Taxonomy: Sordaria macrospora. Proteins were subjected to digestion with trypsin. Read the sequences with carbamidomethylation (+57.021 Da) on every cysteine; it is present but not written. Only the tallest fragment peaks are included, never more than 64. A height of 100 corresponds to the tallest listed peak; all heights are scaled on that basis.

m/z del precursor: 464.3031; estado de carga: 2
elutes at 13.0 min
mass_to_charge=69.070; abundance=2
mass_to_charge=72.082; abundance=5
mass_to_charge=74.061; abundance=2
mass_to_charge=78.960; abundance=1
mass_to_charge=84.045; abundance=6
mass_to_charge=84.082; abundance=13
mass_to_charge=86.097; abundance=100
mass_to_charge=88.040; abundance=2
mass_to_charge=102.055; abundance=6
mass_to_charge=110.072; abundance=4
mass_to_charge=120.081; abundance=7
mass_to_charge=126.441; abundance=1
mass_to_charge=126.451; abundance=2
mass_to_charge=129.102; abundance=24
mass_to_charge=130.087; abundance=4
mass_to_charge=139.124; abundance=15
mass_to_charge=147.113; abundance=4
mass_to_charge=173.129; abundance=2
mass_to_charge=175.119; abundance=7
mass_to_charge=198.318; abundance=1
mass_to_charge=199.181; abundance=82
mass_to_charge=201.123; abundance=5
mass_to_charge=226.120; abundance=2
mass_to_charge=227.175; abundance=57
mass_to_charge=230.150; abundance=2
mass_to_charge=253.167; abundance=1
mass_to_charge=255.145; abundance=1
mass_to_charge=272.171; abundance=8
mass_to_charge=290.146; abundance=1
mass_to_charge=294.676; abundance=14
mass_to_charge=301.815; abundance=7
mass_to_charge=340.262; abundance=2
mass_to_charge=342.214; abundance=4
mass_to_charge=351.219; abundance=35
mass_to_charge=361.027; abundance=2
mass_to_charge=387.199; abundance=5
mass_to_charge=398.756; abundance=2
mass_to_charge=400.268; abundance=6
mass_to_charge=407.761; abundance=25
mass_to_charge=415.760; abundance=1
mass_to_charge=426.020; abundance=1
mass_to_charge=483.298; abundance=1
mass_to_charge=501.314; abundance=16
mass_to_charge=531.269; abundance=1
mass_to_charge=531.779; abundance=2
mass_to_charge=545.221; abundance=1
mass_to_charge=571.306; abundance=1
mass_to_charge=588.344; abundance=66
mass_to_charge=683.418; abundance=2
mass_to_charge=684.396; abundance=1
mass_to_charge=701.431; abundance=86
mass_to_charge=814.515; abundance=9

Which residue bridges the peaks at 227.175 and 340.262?
The peaks are 113.087 apart, matching leucine or isoleucine (L/I) with residue mass 113.084.

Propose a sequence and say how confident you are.
1. ILLSTKPR: strong

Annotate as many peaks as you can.
74.061 is imm. T, 84.082 is imm. K-NH3, 86.097 is imm. L/I, 173.129 is int(LS-CO), 175.119 is y1, 199.181 is a2, 201.123 is int(LS), 227.175 is b2, 230.150 is int(TK), 255.145 is y2-NH3, 272.171 is y2, 294.676 is y5 2+, 340.262 is b3, 342.214 is y6-H2O 2+, 351.219 is y6 2+, 398.756 is y7-H2O 2+, 400.268 is y3, 407.761 is y7 2+, 501.314 is y4, 588.344 is y5, 683.418 is y6-H2O, 701.431 is y6, 814.515 is y7

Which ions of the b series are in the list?
b2 and b3.

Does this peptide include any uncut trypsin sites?
None were missed.

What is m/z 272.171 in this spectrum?
m/z 272.171: y2, the last 2 residues (PR), charge 1+.